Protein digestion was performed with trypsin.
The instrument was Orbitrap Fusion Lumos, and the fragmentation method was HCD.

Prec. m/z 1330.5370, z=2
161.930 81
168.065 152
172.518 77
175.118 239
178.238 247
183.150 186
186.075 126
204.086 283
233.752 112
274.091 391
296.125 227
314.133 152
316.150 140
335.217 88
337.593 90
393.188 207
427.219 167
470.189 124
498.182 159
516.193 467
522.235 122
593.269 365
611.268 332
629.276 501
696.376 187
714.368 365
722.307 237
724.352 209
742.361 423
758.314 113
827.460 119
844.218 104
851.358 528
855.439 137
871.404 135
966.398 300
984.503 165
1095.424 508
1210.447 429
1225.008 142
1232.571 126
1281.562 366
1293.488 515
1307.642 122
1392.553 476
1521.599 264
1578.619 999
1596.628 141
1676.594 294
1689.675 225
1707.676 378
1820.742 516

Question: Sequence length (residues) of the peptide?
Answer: Peptide length = 23 residues.

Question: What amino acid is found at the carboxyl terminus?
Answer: R, arginine.

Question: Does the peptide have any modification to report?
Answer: Yes, it carries phosphorylation on T13.

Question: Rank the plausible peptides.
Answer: LPSESDLLEGEVT[+79.9663]DEDEEAEMSR (prob. 90%)

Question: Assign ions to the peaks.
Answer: {"175.118": "y1", "183.150": "a2", "296.125": "PSE-H2O internal", "314.133": "PSE internal", "316.150": "SDL internal", "393.188": "y3", "427.219": "b4", "516.193": "PSESD internal", "522.235": "y4", "593.269": "y5", "611.268": "b6-H2O", "629.276": "b6", "714.368": "a7", "722.307": "y6", "724.352": "b7-H2O", "742.361": "b7", "851.358": "y7", "855.439": "b8", "966.398": "y8", "984.503": "b9", "1095.424": "y9", "1210.447": "y10", "1225.008": "y22-H3PO4++", "1281.562": "p-H3PO4++", "1293.488": "y11-H3PO4", "1392.553": "y12-H3PO4", "1521.599": "y13-H3PO4", "1578.619": "y14-H3PO4", "1676.594": "y14", "1707.676": "y15-H3PO4", "1820.742": "y16-H3PO4"}